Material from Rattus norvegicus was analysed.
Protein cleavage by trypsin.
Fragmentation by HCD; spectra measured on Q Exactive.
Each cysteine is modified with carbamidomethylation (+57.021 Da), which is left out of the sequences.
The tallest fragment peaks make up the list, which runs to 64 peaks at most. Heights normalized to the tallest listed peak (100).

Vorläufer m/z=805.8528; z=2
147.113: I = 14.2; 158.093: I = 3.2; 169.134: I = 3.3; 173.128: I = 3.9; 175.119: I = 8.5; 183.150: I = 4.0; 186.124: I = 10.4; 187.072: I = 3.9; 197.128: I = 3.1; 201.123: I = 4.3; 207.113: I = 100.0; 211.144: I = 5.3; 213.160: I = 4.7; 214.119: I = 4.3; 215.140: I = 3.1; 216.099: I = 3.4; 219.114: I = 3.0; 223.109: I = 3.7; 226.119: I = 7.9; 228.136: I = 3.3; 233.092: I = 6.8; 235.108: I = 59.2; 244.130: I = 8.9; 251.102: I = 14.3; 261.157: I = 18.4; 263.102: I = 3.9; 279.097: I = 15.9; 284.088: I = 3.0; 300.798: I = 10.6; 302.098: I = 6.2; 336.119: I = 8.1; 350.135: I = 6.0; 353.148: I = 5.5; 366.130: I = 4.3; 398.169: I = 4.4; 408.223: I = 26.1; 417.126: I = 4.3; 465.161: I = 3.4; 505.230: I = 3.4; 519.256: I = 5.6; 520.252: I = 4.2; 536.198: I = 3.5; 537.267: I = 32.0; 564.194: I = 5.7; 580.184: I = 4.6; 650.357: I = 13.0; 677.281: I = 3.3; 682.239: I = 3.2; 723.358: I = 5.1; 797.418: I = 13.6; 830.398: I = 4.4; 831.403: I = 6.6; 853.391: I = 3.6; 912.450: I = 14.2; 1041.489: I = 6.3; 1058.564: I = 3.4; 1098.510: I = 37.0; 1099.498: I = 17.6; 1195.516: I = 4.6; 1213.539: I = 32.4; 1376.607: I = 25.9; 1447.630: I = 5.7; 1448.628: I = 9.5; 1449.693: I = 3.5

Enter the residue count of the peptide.
It has 13 residues.

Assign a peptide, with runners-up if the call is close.
YAYDGEDFIEFNK (prob. 99%)

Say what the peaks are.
{"y1": 147.113, "int GE": 187.072, "a2": 207.113, "b2": 235.108, "y2-NH3": 244.130, "int YD-CO": 251.102, "y2": 261.157, "int DF": 263.102, "int YD": 279.097, "int DGE-H2O": 284.088, "int DGE": 302.098, "int YDG": 336.119, "int AYD": 350.135, "b3": 398.169, "y3": 408.223, "int DGED": 417.126, "int YDGE": 465.161, "int EDFI": 505.230, "y4-H2O": 519.256, "y4": 537.267, "y5": 650.357, "y6": 797.418, "y7": 912.450, "y8": 1041.489, "y9": 1098.510, "y10-H2O": 1195.516, "y10": 1213.539, "y11": 1376.607, "y12": 1447.630, "y12 iso1": 1448.628}

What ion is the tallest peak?
Ion: a2. m/z: 207.113. Corresponds to the first 2 residues (YA), charge 1+, minus CO.